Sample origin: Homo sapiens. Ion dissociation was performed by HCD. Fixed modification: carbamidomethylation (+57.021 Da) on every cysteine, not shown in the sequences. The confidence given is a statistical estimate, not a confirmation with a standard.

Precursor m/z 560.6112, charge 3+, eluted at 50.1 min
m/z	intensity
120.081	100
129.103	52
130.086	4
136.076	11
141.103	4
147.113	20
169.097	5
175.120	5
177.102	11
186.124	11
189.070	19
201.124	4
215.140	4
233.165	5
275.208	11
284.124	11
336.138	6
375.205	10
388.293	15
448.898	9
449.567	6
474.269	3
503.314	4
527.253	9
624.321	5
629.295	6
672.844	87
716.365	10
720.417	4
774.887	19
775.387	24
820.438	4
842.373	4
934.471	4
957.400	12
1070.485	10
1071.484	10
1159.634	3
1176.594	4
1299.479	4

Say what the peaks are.
147.113 -> y1 +K | 275.208 -> y2 +K | 388.293 -> y3 +I | 503.314 -> y4 +D | 1176.594 -> y9 | 624.321 -> y10^2 +A | 672.844 -> y11^2 +P | 448.898 -> y11^3 | 774.887 -> y13^2 +GF | 189.070 -> b2 +MG | 336.138 -> b3 +F | 129.103 -> y1-H2O | 130.086 -> y1-NH3 | 141.103 -> int. PA-CO | 169.097 -> int. PA | 284.124 -> int. PAD | 120.081 -> imm F | 775.387 -> y13^2 13C

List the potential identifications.
MGFPADKDWEDIKK
Chance of being right: 99%